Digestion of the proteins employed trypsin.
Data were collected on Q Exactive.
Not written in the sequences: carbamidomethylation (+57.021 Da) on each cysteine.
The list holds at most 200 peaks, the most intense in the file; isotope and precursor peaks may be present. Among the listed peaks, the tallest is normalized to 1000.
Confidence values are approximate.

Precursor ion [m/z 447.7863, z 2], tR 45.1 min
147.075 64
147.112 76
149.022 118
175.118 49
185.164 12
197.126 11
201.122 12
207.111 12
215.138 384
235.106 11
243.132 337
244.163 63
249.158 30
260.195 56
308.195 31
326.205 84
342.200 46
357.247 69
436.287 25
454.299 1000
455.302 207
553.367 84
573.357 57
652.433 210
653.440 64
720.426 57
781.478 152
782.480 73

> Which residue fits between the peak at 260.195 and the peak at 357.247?
A gap of 97.052 fits proline (P), residue mass 97.053.

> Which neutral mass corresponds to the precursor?
893.558 Da, the result of (m/z minus 1.00728) times 2.

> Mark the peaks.
* 147.11 = y1
* 260.20 = y2
* 357.25 = y3
* 454.30 = y4
* 553.37 = y5
* 652.43 = y6
* 781.48 = y7
* 243.13 = b2
* 342.20 = b3
* 436.29 = y4-H2O
* 215.14 = a2
* 197.13 = internal-VP
* 308.20 = internal-PPI
* 455.30 = y4 isotope
* 653.44 = y6 isotope
* 782.48 = y7 isotope

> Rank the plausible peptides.
1. IEVVPPIK (confident)

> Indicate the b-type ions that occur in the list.
b2 and b3.

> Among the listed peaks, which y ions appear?
y1, y2, y3, y4, y5, y6 and y7.